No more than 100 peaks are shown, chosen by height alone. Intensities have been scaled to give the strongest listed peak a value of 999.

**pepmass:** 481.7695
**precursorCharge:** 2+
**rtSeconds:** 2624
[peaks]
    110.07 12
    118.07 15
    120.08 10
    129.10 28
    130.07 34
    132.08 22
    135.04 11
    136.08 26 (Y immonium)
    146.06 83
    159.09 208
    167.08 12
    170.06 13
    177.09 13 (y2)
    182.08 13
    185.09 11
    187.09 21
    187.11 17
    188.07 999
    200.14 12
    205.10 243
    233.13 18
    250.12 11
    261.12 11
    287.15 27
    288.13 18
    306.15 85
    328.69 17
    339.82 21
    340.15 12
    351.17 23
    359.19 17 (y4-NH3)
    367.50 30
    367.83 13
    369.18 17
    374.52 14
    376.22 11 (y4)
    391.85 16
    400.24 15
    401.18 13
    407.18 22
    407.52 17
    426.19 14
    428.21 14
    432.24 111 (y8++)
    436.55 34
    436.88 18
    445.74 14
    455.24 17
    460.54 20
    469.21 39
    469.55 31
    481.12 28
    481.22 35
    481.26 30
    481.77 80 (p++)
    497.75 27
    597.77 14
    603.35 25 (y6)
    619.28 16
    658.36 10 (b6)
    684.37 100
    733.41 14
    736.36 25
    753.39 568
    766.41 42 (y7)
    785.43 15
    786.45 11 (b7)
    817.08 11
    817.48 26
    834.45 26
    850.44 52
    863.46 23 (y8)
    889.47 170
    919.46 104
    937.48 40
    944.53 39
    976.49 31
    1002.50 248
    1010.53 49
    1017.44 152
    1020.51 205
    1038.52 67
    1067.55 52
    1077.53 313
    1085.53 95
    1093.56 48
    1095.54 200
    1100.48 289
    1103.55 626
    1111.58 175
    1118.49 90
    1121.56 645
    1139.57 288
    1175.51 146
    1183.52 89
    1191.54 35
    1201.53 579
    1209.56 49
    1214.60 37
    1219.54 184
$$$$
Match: VPYNLAKSA - 0.90
PTMs: none
Calculated mass: 961.5233 Da
Precursor error: +1.2 ppm
Intensity explained: 4%
Order not fixed by the main ion series: N4-L5, S8-A9

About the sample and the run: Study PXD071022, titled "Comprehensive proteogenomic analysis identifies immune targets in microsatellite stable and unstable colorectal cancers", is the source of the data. Organism: Homo sapiens. Enzyme field: none; sample not digested. MS used: Orbitrap Ascend.